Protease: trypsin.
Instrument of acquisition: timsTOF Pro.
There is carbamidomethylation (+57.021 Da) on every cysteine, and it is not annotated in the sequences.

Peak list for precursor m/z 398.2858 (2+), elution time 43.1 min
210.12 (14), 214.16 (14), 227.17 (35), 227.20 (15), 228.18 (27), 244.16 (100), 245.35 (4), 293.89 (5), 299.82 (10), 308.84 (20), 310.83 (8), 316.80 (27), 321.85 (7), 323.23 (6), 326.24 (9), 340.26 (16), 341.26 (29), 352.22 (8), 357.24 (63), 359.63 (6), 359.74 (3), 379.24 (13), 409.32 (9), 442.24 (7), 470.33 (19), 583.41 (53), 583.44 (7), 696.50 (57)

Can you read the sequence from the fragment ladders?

From precursor m/z 398.2858 and charge 2+, the neutral mass comes to 794.557 Da.

y ions, from the C-terminus, starting at water plus a proton (19.018):
y2 244.16: +225.14 = a gap consistent with K + P
y3 357.24: +113.08 = L/I
y4 470.33: +113.09 = L/I
y5 583.41: +113.08 = L/I
y6 696.50: +113.09 = L/I
From the last y ion to the intact peptide (MH+): 99.06 = V

Result: VLLLL<gap 225.14>, incomplete where a mass is shown. L stands for leucine or isoleucine, which have the same mass.

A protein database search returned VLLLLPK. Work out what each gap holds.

PK accounts for the 225.14 gap (calc. 225.148).
The whole peptide comes to 794.563 Da, against 794.557 measured.

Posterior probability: 99%
Peaks accounted for:
| m/z | ion |
|---|---|
| 244.16 | y2 |
| 357.24 | y3 |
| 470.33 | y4 |
| 583.41 | y5 |
| 696.50 | y6 |
| 326.24 | b3 |
| 227.17 | internal-LL |
| 340.26 | internal-LLL |